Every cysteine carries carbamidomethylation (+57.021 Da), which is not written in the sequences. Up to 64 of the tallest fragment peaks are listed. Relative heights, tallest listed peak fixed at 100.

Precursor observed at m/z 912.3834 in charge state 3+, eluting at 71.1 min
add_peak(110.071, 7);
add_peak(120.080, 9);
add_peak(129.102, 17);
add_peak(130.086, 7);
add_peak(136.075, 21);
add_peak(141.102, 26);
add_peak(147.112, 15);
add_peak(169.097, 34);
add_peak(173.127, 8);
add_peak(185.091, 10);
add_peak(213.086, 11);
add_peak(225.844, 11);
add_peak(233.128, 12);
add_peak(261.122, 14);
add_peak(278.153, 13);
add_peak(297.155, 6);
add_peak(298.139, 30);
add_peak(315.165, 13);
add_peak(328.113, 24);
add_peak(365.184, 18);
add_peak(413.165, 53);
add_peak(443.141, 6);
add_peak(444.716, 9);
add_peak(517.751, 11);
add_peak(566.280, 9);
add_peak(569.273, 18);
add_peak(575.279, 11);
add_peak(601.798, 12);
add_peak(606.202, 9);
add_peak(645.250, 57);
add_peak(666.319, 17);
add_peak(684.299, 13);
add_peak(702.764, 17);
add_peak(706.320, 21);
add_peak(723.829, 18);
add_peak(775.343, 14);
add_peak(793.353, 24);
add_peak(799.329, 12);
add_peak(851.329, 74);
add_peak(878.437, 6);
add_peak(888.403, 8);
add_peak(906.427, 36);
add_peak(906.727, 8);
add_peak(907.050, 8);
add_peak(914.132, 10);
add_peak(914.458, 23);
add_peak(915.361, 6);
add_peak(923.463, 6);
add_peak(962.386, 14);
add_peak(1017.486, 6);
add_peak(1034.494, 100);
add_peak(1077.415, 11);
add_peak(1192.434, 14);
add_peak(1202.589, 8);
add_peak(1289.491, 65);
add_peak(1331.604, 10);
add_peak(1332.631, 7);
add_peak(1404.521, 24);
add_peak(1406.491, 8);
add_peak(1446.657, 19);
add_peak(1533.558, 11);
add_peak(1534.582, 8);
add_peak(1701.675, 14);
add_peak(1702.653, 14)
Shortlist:
* KGEPYMSIQPAEDPDDYDDGFSMK | near certain
Monoisotopic mass: 2734.1415 Da
Bonds covered: 19 of 23
Taxon: Homo sapiens
Termini: one end was not made by the enzyme
Order not shown by the fragments: K1-E3, P4-Y5, G20-F21
Ions assigned: 147.11 = y1 | 278.15 = y2 | 365.18 = y3 | 569.27 = y5 | 684.30 = y6 | 799.33 = y7 | 962.39 = y8 | 1077.42 = y9 | 1192.43 = y10 | 1289.49 = y11 | 645.25 = y11²⁺ | 1404.52 = y12 | 702.76 = y12²⁺ | 1533.56 = y13 | 851.33 = y15²⁺ | 915.36 = y16²⁺ | 315.17 = b3 | 575.28 = b5 | 706.32 = b6 | 793.35 = b7 | 906.43 = b8 | 1034.49 = b9 | 517.75 = b9²⁺ | 566.28 = b10²⁺ | 1202.59 = b11 | 601.80 = b11²⁺ | 666.32 = b12²⁺ | 1446.66 = b13 | 723.83 = b13²⁺ | 129.10 = y1-H2O | 130.09 = y1-NH3 | 261.12 = y2-NH3 | 169.10 = b2-NH3 | 297.16 = b3-H2O | 298.14 = b3-NH3 | 775.34 = b7-H2O | 444.72 = b8-H2O²⁺ | 878.44 = a8 | 185.09 = int. DP-CO | 213.09 = int. DP | 328.11 = int. DPD | 413.17 = int. PAED | 443.14 = int. DPDD | 606.20 = int. PDDYD | 120.08 = imm F | 136.08 = imm Y

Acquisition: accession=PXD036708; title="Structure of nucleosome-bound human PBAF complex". The sample originates from Homo sapiens. Recorded for this sample: strain: Expi293F; material: purified recombinant PBAF complex bound to acetylated nucleosome; treatment: DSS cross-linking with ADP-BeF3. Protein digestion was performed with trypsin. The measurements used Q Exactive as the mass spectrometer and HCD for fragmentation.